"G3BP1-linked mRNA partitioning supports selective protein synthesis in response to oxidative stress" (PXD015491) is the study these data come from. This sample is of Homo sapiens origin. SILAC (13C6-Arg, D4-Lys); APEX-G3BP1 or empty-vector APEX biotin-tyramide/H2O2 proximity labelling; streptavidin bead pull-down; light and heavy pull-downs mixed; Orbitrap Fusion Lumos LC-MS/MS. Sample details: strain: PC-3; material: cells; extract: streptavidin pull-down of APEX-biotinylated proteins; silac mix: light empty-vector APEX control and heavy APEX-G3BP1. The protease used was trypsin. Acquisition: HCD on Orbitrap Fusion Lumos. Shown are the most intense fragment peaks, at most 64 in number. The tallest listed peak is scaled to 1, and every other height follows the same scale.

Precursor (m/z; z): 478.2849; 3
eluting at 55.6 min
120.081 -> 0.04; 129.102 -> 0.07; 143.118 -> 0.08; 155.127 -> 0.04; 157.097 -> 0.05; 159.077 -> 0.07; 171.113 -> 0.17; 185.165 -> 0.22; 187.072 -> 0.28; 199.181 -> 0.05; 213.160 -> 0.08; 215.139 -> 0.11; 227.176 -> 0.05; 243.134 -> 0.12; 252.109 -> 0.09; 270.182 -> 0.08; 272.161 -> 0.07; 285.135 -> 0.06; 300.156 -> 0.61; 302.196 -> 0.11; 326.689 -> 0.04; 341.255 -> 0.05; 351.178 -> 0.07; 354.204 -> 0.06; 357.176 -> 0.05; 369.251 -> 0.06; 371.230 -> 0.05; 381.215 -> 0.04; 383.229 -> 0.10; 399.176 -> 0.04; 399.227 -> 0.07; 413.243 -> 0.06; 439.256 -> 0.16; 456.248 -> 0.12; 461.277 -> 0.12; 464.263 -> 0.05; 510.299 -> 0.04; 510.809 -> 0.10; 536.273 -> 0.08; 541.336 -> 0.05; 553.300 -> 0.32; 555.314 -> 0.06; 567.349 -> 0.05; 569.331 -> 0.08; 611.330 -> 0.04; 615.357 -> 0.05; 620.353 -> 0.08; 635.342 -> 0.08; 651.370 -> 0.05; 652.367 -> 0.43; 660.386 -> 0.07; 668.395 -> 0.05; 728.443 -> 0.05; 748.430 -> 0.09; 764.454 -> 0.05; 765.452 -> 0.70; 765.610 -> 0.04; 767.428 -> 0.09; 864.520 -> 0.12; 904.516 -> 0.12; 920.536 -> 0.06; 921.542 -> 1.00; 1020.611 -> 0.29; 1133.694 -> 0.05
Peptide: IGELVGVLVNHFK[Label:13C(6)15N(2)] (near certain, 99%)
Modifications: a heavy SILAC label on K13
Elemental formula: C61[13C]6H109N15[15N]2O17
Precursor mass error: -0.0 ppm
Matched intensity: 86%
Precursor neutral mass: 1431.833 Da
Order not fixed by the main ion series: none
Annotated peaks:
155.127	y1 +K[Label:13C(6)15N(2)]
302.196	y2 +F
439.256	y3 +H
553.300	y4 +N
652.367	y5 +V
326.689	y5²⁺
765.452	y6 +L
383.229	y6²⁺
864.520	y7 +V
921.542	y8 +G
461.277	y8²⁺
1020.611	y9 +V
510.809	y9²⁺
1133.694	y10 +L
567.349	y10²⁺
660.386	y12²⁺ +GE
171.113	b2 +IG
300.156	b3 +E
413.243	b4 +L
569.331	b6 +VG
668.395	b7 +V
536.273	y4-NH3
635.342	y5-NH3
748.430	y6-NH3
904.516	y8-NH3
143.118	a2
272.161	a3
541.336	a6
129.102	internal VG-CO
157.097	internal VG
159.077	internal GE-CO
185.165	internal LV-CO
187.072	internal GE
213.160	internal LV
215.139	internal EL-CO
243.134	internal EL
252.109	internal NH
270.182	internal LVG
285.135	internal HF
351.178	internal VNH
369.251	internal LVGV
399.176	internal NHF
399.227	internal GELV
464.263	internal LVNH
120.081	immonium F